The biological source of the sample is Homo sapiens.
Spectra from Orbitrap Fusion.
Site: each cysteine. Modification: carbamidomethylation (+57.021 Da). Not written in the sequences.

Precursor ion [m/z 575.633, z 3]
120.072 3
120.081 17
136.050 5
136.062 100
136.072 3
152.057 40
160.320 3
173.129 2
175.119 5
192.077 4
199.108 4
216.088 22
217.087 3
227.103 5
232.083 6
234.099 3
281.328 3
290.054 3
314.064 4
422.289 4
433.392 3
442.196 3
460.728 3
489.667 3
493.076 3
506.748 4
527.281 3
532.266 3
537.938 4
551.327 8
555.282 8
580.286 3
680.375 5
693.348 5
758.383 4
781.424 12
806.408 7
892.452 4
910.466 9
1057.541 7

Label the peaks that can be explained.
422.29 (y3+) | 551.33 (y4+) | 680.38 (y5+) | 781.42 (y6+) | 910.47 (y7+) | 1057.54 (y8+) | 806.41 (y13++) | 537.94 (y13+++) | 555.28 (b5+) | 892.45 (y7-H2O+) | 527.28 (a5+) | 442.20 (internal-PETN) | 120.08 (immonium F)

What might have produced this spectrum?
LPETNLFETEETR(+10.01)K(+8.01) - almost certain, 99%